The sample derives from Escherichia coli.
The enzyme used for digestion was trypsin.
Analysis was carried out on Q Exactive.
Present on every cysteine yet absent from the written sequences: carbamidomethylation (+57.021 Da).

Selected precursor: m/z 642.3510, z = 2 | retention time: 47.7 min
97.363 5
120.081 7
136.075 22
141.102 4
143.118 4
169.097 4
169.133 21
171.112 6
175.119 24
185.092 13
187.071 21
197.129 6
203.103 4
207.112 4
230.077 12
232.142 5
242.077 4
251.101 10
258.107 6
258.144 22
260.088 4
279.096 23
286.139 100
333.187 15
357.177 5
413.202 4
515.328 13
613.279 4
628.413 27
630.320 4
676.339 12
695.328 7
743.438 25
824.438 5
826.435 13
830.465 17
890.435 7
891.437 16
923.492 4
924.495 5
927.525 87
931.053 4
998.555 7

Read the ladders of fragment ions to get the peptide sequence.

Precursor record: m/z 642.3510 | charge 2+ | neutral mass 1282.687 Da.

y series, C-terminal residue first, counted from water plus a proton (19.018):
y1 175.119: +156.101 = R
y2 232.142: +57.023 = G
y ion 515.328: +283.186 = residues not identified by this step
y ion 628.413: +113.085 = L/I
y ion 743.438: +115.025 = maybe D
y ion 830.465: +87.027 = S
y ion 927.525: +97.060 = P
y ion 998.555: +71.030 = A
Remainder from the last y ion to MH+: 285.14 = a gap consistent with E + R, or V + W

We read the b series from the N-terminus, starting from a proton (1.007):
b ion 187.071: +186.064 = a gap consistent with W, or A + D, or E + G
b ion 286.139: +99.068 = V
b ion 357.177: +71.038 = A

These steps get as far as [gap 186.064]VAPS[gap 115.025]L[gap 283.186]GR, leaving the gaps open. I and L are not distinguished.

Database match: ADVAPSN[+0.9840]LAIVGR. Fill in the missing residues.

186.064 Da is AD, whose residues add up to 186.064.
115.025 Da is N[+0.9840], whose residues add up to 115.027.
283.186 Da is AIV, whose residues add up to 283.190.
Calculated mass 1282.688 Da; observed 1282.687 Da.

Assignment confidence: confident
Peak identities:
  141.102 int(AP-CO)
  143.118 int(VA-CO)
  169.097 int(AP)
  171.112 int(VA)
  175.119 y1+
  185.092 int(PS)
  187.071 b2+
  232.142 y2+
  258.144 a3+
  286.139 b3+
  357.177 b4+
  413.202 int(PSN[+0.9840]L)
  515.328 y5+
  628.413 y6+
  743.438 y7+
  830.465 y8+
  927.525 y9+
  998.555 y10+